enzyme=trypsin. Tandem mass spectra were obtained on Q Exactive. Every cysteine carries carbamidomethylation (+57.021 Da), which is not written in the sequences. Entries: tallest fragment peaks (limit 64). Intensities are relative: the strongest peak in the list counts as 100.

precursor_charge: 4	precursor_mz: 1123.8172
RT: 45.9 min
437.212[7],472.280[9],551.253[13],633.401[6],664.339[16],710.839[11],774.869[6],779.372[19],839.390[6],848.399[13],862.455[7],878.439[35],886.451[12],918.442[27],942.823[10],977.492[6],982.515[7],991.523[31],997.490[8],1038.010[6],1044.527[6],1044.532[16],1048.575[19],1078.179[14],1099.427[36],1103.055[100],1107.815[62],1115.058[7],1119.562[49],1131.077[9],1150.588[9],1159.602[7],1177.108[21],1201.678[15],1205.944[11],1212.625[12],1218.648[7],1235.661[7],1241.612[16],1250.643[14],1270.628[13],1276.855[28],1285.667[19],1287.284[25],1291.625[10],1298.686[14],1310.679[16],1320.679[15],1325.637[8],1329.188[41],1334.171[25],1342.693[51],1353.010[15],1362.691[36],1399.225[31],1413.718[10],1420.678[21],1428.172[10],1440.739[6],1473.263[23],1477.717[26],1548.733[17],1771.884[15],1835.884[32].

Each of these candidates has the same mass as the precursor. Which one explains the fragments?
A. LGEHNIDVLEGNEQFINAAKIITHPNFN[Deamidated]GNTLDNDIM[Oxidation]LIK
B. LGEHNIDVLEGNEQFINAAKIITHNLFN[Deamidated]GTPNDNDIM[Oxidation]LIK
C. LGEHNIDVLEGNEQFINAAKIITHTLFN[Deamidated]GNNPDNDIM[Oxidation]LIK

A, sequence LGEHNIDVLEGNEQFINAAKIITHPNFN[Deamidated]GNTLDNDIM[Oxidation]LIK.

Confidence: very strong
Marked peaks: 633.401 -> y5 | 862.455 -> y7 | 977.492 -> y8 | 1362.691 -> y12 | 1477.717 -> y13 | 1835.884 -> y16 | 918.442 -> y16^2 | 1150.588 -> y20^2 | 1285.667 -> y23^2 | 1342.693 -> y24^2 | 1399.225 -> y25^2 | 437.212 -> b4 | 551.253 -> b5 | 664.339 -> b6 | 779.372 -> b7 | 878.439 -> b8 | 991.523 -> b9 | 1291.625 -> b12 | 1420.678 -> b13 | 710.839 -> b13^2 | 1548.733 -> b14 | 774.869 -> b14^2 | 848.399 -> b15^2 | 997.490 -> b18^2 | 1329.188 -> b24^2 | 886.451 -> b24^3 | 1287.284 -> b35^3 | 1298.686 -> y12-CH4SO | 1413.718 -> y13-CH4SO | 1771.884 -> y16-CH4SO | 1241.612 -> y22-NH3^2 | 1334.171 -> y24-NH3^2 | 839.390 -> b15-H2O^2 | 1320.679 -> b24-NH3^2 | 1107.815 -> precursor-CH4SO^4 | 1119.562 -> precursor-NH3^4